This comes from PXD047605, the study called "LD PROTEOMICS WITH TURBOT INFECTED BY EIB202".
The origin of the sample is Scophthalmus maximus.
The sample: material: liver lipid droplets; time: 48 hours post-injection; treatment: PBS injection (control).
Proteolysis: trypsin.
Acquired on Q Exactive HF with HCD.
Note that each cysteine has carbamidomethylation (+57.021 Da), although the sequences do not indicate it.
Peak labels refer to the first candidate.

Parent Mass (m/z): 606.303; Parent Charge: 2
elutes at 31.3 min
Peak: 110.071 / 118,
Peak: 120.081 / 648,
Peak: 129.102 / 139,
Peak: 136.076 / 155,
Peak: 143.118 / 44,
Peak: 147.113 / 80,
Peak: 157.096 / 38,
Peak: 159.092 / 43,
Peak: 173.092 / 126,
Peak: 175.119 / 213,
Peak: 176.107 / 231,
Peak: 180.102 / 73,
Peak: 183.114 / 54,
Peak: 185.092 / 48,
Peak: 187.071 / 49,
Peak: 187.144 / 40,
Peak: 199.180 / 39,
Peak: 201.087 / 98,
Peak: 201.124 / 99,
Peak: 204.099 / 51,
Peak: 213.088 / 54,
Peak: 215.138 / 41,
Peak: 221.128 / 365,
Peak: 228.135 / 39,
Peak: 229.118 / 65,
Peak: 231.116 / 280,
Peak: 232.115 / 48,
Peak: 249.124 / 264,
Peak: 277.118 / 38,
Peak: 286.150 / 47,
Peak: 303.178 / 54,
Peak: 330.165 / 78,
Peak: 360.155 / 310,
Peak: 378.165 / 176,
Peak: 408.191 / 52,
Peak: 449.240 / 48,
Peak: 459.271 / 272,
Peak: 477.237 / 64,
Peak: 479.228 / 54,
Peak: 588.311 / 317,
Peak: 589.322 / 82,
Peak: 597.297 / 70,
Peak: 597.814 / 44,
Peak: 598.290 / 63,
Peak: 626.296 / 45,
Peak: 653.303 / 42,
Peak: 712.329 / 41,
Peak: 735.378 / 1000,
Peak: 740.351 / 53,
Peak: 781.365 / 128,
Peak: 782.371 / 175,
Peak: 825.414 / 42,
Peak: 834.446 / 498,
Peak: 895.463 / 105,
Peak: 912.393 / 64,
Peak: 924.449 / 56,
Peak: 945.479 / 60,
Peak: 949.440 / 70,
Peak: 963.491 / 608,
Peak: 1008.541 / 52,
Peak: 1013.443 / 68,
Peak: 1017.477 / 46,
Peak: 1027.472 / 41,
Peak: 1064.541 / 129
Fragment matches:
ion	m/z
y1 +R	175.119
y2 +Q	303.178
y4 +GV	459.271
y5 +E	588.311
y6 +F	735.378
y7 +V	834.446
y8 +E	963.491
y9 +T	1064.541
b2 +FT	249.124
b3 +E	378.165
b4 +V	477.237
y2-NH3	286.150
y8-H2O	945.479
b2-H2O	231.116
b3-H2O	360.155
a2	221.128
a4	449.240
prec-H2O^2	597.297
int. GV-CO	129.102
int. GV	157.096
int. EG	187.071
int. EV-CO	201.124
int. VQ	228.135
int. EV	229.118
int. FE	277.118
int. TEV	330.165
imm. F	120.081
Best match: FTEVFEGVQR, fairly confident
Chemical formula: C55H82N14O17
Theoretical neutral mass: 1210.5982 Da
Share of listed intensity explained: 69%
Cleavages seen: 8 of 9
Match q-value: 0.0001
Measured neutral mass: 1210.591 Da
Order taken from the database: G7-V8